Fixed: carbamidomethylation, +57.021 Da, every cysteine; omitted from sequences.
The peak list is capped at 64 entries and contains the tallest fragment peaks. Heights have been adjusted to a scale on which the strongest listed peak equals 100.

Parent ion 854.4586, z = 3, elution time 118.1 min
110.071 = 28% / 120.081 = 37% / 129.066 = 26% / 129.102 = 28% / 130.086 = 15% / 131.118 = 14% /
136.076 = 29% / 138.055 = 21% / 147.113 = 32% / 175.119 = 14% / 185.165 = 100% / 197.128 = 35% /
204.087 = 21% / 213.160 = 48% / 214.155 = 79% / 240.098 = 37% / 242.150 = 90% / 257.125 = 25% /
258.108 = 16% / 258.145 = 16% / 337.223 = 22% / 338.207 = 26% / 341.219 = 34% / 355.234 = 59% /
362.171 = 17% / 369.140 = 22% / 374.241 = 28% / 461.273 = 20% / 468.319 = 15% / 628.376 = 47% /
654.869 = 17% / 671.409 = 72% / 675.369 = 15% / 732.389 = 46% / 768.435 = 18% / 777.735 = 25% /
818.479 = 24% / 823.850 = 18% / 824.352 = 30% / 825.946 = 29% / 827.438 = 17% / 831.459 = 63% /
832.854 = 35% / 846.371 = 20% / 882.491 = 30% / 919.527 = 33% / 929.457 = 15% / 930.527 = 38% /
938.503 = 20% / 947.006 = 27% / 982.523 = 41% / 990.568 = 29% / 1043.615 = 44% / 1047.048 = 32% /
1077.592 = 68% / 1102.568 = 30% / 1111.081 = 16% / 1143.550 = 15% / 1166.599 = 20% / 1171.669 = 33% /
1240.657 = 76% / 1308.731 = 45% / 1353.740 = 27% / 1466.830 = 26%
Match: VLQQEAEIDNIHQLVVGATENIK
Estimated confidence: confident
Molecular formula: C111H185N31O38 | Calculated monoisotopic mass: 2560.3497 Da | Cleavages seen: 17 of 22 | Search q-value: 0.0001 | Species: Bos taurus
Labelled peaks:
110.071,Imm-H
129.066,GA internal
129.102,y1-H2O
130.086,y1-NH3
147.113,y1
185.165,a2
213.160,b2
240.098,QE-H2O internal
257.125,QQ internal
258.108,QE internal
341.219,b3
374.241,y3
654.869,y12²⁺
675.369,y6
732.389,y7
768.435,y14²⁺
825.946,y15²⁺
831.459,y8
882.491,y16²⁺
930.527,y9
938.503,y17-NH3²⁺
947.006,y17²⁺
982.523,y18²⁺
1043.615,y10
1047.048,y19²⁺
1102.568,y20-NH3²⁺
1111.081,y20²⁺
1166.599,y21-NH3²⁺
1171.669,y11
1308.731,y12
Likely interfering peptide: QILLYSATFPLSVQK (2+, m/z 854.49): b2 242.150, b3 355.234, y4 461.273, b4 468.319, y6 671.409, y7 818.479, y8 919.527, y9 990.568, y10 1077.592, y11 1240.657, y12 1353.740, y13 1466.830

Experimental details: The analysed material came from Bos taurus. Experimental condition: material: rod outer segment membranes. The peptides result from digestion with trypsin. For these measurements the instrument was Orbitrap Exploris 480 and fragmentation was done by HCD.